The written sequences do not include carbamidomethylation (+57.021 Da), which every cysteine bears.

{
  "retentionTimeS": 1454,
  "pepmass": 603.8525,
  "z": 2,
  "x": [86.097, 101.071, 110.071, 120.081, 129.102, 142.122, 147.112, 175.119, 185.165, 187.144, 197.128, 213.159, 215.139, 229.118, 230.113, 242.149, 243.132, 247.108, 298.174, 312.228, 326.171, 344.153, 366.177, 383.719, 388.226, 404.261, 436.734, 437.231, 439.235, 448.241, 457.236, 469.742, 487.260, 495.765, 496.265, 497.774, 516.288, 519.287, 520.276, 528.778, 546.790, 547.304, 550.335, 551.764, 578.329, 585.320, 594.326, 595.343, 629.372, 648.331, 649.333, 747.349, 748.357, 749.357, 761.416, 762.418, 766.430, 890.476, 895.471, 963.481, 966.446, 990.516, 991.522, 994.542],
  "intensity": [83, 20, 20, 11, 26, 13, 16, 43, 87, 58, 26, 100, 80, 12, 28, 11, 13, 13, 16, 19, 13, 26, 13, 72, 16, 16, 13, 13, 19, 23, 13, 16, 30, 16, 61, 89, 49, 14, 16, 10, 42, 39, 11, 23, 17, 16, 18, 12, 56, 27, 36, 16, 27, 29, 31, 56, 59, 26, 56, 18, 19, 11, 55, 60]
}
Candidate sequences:
- LVVEHIQVNR	99%
Precursor error: +2.0 ppm; Bonds covered: 8 of 9; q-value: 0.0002; Protein: Large ribosomal subunit protein uL22 (PSYICH_LOCUS4508, A0A9P0G846); Protein positions: 112-121; Taxon: Psylliodes chrysocephalus
Peak annotations: imm L/I (86.097); imm Q (101.071); imm H (110.071); y1 (175.119); a2 (185.165); b2 (213.159); VE internal (229.118); IQ internal (242.149); b3 (312.228); VEH internal (366.177); y6 2+ (383.719); y3 (388.226); y7-H2O 2+ (439.235); y7 2+ (448.241); y8 2+ (497.774); y4 (516.288); y9 2+ (547.304); a5 (550.335); b5 (578.329); prec-NH3 2+ (595.343); y5 (629.372); y6 (766.430); y7 (895.471); y8 (994.542)

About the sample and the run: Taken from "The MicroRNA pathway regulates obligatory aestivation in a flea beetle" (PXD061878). Species: Psylliodes chrysocephalus. Sample conditions: material: whole body, adult females (pool of 4). The proteins underwent trypsin digestion. Acquired on Q Exactive with HCD.